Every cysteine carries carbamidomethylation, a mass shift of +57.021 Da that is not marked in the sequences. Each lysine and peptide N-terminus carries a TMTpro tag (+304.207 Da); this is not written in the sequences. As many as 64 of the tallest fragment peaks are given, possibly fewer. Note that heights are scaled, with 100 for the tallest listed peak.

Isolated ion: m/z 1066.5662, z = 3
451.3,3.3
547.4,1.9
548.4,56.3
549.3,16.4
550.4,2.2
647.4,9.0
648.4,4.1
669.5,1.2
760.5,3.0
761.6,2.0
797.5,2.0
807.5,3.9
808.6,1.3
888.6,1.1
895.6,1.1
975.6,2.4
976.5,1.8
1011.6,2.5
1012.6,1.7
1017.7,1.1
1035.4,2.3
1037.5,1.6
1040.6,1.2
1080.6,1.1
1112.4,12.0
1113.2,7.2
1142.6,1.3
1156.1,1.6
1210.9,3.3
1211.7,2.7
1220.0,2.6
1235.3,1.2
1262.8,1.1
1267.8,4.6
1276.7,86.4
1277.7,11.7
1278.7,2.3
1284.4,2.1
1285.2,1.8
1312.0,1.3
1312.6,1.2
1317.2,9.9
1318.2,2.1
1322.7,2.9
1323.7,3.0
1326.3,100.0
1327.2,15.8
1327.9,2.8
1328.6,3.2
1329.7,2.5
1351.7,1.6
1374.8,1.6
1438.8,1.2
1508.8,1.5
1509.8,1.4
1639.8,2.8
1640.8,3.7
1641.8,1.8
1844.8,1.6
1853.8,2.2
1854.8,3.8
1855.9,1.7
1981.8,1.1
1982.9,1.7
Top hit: TSQSVSGEEIDAMDVQQLSQIVPK (firm)
Mods: only the fixed ones; Molecular formula: C124[13C]14H231N31[15N]4O48S; Mass error: -0.5 ppm; Protein match: Calcium-transporting ATPase type 2C member 1 (ATP2C1, P98194); Species: Homo sapiens; Residues whose order the peaks leave open: T1-V5, S6-I10, D11-A12, D14-V15, Q16-L18, S19-Q20
Peak annotations:
451.3,y1
548.4,y2
549.3,y2 13C
647.4,y3
648.4,y3 13C
760.5,y4
807.5,b5
808.6,b5 13C
975.6,y6
976.5,y6 13C
1112.4,b18++
1322.7,b10
1323.7,b10 13C
1327.9,y9-NH3
1508.8,b12
1509.8,b12 13C
1639.8,b13
1853.8,b15

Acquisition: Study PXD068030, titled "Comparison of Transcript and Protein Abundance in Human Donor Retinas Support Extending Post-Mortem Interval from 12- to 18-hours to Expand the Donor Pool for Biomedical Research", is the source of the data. The sample comes from Homo sapiens. Sample details: material: retina (macular punch inferior to fovea); mixed in multiplex: post-mortem interval 12 h and 18 h, 7 donors; fraction: high pH fraction 26% acetonitrile. The enzyme used for digestion was trypsin. The measurements used Orbitrap Eclipse as the mass spectrometer and CID for fragmentation. Fragment tolerance: 0.5 m/z.